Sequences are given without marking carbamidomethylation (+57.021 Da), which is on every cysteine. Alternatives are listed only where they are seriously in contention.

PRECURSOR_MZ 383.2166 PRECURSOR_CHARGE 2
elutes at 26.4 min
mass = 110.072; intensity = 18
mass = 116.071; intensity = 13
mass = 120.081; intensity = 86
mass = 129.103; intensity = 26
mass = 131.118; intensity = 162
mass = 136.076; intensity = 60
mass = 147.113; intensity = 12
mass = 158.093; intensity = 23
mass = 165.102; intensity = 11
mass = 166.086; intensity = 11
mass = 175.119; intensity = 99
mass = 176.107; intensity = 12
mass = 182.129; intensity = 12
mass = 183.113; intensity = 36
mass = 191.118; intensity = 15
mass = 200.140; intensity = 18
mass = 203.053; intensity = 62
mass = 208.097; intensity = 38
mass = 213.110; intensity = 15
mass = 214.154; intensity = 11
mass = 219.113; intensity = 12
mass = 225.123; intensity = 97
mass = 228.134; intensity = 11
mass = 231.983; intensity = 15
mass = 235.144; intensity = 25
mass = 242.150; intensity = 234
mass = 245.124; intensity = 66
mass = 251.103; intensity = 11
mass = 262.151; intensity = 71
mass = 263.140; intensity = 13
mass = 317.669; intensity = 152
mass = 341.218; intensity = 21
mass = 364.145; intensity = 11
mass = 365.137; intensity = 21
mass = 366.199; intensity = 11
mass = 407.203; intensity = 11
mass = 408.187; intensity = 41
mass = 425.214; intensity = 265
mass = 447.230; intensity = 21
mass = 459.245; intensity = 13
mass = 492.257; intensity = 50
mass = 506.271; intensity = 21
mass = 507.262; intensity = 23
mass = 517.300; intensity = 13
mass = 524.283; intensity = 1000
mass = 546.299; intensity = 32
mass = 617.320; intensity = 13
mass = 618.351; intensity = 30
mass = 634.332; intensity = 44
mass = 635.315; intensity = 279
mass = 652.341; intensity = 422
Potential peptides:
- IQVYSR - high, 99%
Modified residues: none
Chemical formula: C34H56N10O10
Calculated mass: 764.4181 Da
Precursor mass error: +0.7 ppm
Share of listed intensity explained: 79%
Bond coverage: 5 of 5
From protein: Beta-2-microglobulin (B2M, P61769)
Protein positions: 27-32
Organism: Homo sapiens
Observed mass: 764.419 Da
Stretches of unproven order: none
Interpreted peaks: 136.076: Imm-Y, 158.093: y1-NH3, 175.119: y1, 200.140: int QV-CO, 214.154: a2, 225.123: b2-NH3, 228.134: int QV, 235.144: int VY-CO, 242.150: b2, 245.124: y2-NH3, 251.103: int YS, 262.151: y2, 263.140: int VY, 317.669: y5-H2O++, 341.218: b3, 407.203: y3-H2O, 408.187: y3-NH3, 425.214: y3, 506.271: y4-H2O, 524.283: y4, 634.332: y5-H2O, 635.315: y5-NH3, 652.341: y5

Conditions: organism=Homo sapiens. Protease: trypsin. Method used for fragmentation: HCD.